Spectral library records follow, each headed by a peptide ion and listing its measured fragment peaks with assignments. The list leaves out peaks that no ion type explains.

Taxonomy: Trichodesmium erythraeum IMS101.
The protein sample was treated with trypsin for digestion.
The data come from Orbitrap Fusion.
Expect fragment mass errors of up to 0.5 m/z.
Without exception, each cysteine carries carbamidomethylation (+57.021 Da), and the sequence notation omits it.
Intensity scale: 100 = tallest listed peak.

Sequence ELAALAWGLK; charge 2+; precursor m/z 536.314
<peaks>
147.09(14) y1,
159.08(10) imm W,
215.07(70) a2,
225.08(12) b2-H2O,
243.09(17) b2,
260.24(15) y2,
296.16(36) b3-H2O,
314.14(8) b3,
317.18(35) y3,
357.14(10) a4,
367.15(19) b4-H2O,
385.21(7) b4,
485.21(11) y4-H2O,
503.22(45) y4,
504.20(17) y4 iso1,
574.27(100) y5,
575.28(28) y5 iso1,
687.35(58) y6,
688.37(23) y6 iso1,
758.42(56) y7,
759.40(20) y7 iso1,
829.41(75) y8,
830.44(34) y8 iso1
</peaks>
Certainty: 0.99

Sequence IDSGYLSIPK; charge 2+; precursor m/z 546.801
<peaks>
136.09(29) imm Y,
147.14(20) y1,
201.10(51) a2,
226.16(46) y2-H2O,
229.12(40) b2,
244.16(100) y2,
339.20(11) y3-H2O,
355.21(13) b4-H2O,
357.26(15) y3,
444.27(21) y4,
490.17(44) y9^2,
518.22(40) b5-H2O,
519.27(15) b5-H2O iso1,
536.24(19) b5,
557.32(24) y5,
718.30(12) b7-H2O,
864.44(40) y8,
865.47(18) y8 iso1,
979.45(35) y9,
980.45(18) y9 iso1
</peaks>
Certainty: 0.99